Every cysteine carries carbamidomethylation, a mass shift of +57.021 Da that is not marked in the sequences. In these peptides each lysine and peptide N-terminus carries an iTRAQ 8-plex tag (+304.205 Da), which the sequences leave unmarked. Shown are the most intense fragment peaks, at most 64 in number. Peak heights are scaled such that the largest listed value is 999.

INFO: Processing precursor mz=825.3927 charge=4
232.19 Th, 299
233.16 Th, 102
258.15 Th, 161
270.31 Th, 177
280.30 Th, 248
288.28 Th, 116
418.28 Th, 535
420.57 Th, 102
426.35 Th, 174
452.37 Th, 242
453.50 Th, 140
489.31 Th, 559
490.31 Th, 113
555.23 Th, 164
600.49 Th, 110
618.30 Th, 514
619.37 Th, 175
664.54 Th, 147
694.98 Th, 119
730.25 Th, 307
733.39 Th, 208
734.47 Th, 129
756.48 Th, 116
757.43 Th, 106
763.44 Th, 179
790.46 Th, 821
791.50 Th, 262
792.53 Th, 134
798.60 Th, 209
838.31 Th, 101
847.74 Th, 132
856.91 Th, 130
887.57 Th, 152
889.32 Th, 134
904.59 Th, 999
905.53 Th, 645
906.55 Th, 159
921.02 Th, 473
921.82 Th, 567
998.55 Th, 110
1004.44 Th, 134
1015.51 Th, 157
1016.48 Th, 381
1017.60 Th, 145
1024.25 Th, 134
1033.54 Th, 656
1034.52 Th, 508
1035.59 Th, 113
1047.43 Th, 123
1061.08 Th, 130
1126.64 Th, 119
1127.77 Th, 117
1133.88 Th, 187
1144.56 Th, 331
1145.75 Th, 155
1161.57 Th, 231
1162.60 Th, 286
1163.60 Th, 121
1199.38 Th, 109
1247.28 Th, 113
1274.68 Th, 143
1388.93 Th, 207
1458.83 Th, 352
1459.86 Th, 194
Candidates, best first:
- FPDREENPVHSVEPSIQENGDEAGEGR: 99%
PTMs: only the fixed ones; Molecular formula: C131[13C]7H212N41[15N]O52; Calculated monoisotopic mass: 3297.5441 Da; Intensity explained: 69%; Backbone bonds with an ion: 15 of 26; Observed mass: 3297.542 Da; Order taken from the database: P2-D3, R4-V9, S11-E13, P14-S15, G24-E25, G26-R27
Identified fragments:
232.19 Th, 299 y2
233.16 Th, 102 ?
258.15 Th, 161 ?
270.31 Th, 177 ?
280.30 Th, 248 ?
288.28 Th, 116 ?
418.28 Th, 535 y4
420.57 Th, 102 ?
426.35 Th, 174 ?
452.37 Th, 242 b1
453.50 Th, 140 ?
489.31 Th, 559 y5
490.31 Th, 113 y5 isotope
555.23 Th, 164 ?
600.49 Th, 110 ?
618.30 Th, 514 y6
619.37 Th, 175 y6 isotope
664.54 Th, 147 b3
694.98 Th, 119 b9²⁺
730.25 Th, 307 y14²⁺
733.39 Th, 208 y7
734.47 Th, 129 y7 isotope
756.48 Th, 116 b17³⁺
757.43 Th, 106 ?
763.44 Th, 179 b10²⁺
790.46 Th, 821 y8
791.50 Th, 262 y8 isotope
792.53 Th, 134 ?
798.60 Th, 209 ?
838.31 Th, 101 ?
847.74 Th, 132 ?
856.91 Th, 130 ?
887.57 Th, 152 y17²⁺
889.32 Th, 134 ?
904.59 Th, 999 y9
905.53 Th, 645 y9 isotope
906.55 Th, 159 ?
921.02 Th, 473 b13²⁺
921.82 Th, 567 ?
998.55 Th, 110 ?
1004.44 Th, 134 ?
1015.51 Th, 157 y10-H2O
1016.48 Th, 381 y10-NH3
1017.60 Th, 145 y10-NH3 isotope
1024.25 Th, 134 ?
1033.54 Th, 656 y10
1034.52 Th, 508 y10 isotope
1035.59 Th, 113 ?
1047.43 Th, 123 ?
1061.08 Th, 130 ?
1126.64 Th, 119 ?
1127.77 Th, 117 ?
1133.88 Th, 187 b17²⁺
1144.56 Th, 331 y11-NH3
1145.75 Th, 155 y11-NH3 isotope
1161.57 Th, 231 y11
1162.60 Th, 286 ?
1163.60 Th, 121 ?
1199.38 Th, 109 ?
1247.28 Th, 113 ?
1274.68 Th, 143 y12
1388.93 Th, 207 b9
1458.83 Th, 352 y14
1459.86 Th, 194 y14 isotope

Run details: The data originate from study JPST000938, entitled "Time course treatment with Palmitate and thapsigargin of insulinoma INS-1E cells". This one is from Rattus rattus. Experimental condition: material: INS-1E insulinoma cells; strain: INS-1E. Cleaved with trypsin. The measurements used LTQ Orbitrap Velos as the mass spectrometer and CID for fragmentation. Expect fragment mass errors of up to 0.5 m/z.